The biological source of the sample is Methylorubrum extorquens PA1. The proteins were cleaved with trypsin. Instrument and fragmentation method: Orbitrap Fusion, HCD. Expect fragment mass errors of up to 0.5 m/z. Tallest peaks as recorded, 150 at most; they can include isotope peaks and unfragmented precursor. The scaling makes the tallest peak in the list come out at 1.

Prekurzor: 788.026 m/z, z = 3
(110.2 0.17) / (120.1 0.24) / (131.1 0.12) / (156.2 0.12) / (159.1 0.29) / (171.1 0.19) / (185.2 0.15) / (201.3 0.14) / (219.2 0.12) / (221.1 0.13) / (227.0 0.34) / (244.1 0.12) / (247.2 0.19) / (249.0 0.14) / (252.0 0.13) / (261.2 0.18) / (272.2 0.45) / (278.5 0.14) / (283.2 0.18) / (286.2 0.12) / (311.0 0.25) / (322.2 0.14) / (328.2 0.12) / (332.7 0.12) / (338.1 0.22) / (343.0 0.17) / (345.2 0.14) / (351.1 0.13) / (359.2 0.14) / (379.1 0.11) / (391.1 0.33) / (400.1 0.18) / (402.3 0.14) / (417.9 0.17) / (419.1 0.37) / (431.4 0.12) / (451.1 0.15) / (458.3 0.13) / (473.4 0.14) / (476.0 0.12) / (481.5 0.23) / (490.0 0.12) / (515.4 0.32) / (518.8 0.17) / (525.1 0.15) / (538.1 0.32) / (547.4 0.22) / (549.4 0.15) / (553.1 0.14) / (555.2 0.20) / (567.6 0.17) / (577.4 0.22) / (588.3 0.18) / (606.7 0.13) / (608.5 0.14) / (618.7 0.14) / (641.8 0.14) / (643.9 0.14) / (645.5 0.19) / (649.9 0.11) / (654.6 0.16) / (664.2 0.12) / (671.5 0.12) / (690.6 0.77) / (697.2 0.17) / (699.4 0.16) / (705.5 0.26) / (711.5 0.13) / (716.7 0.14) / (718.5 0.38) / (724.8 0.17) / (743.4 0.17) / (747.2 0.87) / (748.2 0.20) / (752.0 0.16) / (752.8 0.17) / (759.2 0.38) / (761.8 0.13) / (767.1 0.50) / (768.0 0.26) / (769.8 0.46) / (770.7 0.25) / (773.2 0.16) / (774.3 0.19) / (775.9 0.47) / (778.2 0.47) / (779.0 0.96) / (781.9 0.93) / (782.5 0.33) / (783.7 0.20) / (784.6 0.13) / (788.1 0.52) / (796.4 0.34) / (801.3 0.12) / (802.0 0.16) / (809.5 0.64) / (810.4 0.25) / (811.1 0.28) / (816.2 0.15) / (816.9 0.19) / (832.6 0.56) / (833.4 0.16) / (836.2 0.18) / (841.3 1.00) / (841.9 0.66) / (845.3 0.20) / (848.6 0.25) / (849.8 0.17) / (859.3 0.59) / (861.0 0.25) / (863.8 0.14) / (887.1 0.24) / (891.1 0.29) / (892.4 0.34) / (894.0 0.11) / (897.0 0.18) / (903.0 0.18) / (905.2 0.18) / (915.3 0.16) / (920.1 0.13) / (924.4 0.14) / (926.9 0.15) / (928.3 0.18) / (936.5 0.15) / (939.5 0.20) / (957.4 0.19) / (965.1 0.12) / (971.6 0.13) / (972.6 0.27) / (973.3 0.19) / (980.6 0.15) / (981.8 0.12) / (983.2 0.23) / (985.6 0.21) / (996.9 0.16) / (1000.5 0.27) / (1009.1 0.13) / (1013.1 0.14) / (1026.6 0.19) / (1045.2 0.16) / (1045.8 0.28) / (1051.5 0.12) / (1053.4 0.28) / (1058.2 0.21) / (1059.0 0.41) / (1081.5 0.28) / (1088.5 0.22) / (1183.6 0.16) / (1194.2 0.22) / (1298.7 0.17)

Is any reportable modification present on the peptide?
Yes, the peptide is modified: carbamidomethylation on C12 and oxidation on M13.

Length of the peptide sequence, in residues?
19 residues in total.

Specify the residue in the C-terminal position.
R, that is, arginine.

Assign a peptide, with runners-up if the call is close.
TGLFYVPTNHVC(cam)M(ox)DYEPFR, probability 98%

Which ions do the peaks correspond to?
120.1 Imm-F; 159.1 b2; 272.2 b3; 322.2 y2; 419.1 y3 or b4; 778.2 b7; 781.9 precursor-H2O+++; 841.3 y13++; 972.6 y15++ or b16++; 973.3 y7; 1045.8 y16++

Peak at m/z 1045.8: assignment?
You are looking at y16++ at m/z 1045.8, which corresponds to the last 16 residues (FYVPTNHVCMDYEPFR), charge 2+.

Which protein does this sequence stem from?
Putative PQQ-linked dehydrogenase (TK0001_4166, A0A2N9ATZ4), residues 431 to 449 (other genes whose proteins hold it: 2).